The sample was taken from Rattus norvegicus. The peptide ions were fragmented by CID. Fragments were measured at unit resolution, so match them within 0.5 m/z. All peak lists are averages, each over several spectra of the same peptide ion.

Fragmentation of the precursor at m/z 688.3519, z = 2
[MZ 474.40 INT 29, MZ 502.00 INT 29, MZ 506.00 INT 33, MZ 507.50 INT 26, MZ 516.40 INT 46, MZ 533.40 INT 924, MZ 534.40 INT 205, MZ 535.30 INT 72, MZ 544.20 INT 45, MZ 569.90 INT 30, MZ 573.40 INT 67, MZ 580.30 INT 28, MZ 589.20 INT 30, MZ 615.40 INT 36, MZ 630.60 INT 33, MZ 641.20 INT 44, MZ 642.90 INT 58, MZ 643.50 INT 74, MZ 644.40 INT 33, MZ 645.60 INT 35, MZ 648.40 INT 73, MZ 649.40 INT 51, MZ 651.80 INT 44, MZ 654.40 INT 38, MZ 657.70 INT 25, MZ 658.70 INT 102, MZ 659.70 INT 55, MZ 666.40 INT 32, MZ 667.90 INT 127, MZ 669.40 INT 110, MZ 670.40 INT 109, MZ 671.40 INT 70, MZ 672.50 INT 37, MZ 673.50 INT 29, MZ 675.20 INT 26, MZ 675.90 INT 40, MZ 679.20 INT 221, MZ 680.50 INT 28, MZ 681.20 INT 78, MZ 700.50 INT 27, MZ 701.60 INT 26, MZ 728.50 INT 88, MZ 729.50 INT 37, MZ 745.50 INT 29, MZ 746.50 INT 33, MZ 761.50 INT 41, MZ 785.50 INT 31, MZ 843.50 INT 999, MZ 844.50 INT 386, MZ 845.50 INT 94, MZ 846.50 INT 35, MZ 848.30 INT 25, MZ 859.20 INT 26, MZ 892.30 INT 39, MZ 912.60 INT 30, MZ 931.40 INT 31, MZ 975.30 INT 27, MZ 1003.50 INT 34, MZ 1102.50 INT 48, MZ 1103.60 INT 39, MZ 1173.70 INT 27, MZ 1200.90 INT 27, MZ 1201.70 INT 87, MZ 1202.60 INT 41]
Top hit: ASFQVPSAASSPAR
P(correct): 85%
PTMs: none
Chemical formula: C59H94N18O20
Share of listed intensity explained: 56%
Cleavages seen: 3 of 13
Protein: Voltage-dependent T-type calcium channel subunit alpha-1H (Cacna1h, Q9EQ60)
Location: 1973-1986
Species: Rattus norvegicus
Stretches of unproven order: A1-V5, S7-A13
Marked peaks:
- 516.40: b(5)-17
- 533.40: b(5)
- 534.40: b(5) 13C
- 679.20: p-18^2
- 700.50: b(7)-17
- 728.50: y(8)-18
- 746.50: y(8)
- 843.50: y(9)
- 844.50: y(9) 13C
- 1201.70: b(13)
- 1202.60: b(13) 13C